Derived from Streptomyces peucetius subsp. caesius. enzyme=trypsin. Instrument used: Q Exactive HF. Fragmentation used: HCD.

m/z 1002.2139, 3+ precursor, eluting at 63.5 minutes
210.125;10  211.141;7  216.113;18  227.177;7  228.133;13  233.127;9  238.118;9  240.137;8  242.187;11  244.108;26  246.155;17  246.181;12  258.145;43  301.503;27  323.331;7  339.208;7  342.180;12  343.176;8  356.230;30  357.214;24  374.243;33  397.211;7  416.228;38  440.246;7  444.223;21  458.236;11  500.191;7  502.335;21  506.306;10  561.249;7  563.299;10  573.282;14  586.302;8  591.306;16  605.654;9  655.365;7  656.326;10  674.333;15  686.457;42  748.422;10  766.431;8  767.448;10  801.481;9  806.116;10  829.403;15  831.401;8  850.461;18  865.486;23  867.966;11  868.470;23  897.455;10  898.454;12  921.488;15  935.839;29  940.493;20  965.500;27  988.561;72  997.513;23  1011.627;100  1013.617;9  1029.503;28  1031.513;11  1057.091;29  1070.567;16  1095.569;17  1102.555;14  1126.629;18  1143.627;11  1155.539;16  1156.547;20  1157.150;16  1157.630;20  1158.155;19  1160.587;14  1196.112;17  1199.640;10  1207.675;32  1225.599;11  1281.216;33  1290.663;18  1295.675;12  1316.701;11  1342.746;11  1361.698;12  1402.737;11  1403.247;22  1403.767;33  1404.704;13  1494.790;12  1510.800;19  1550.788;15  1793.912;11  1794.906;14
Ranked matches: unassigned
Observed mass: 3003.620 Da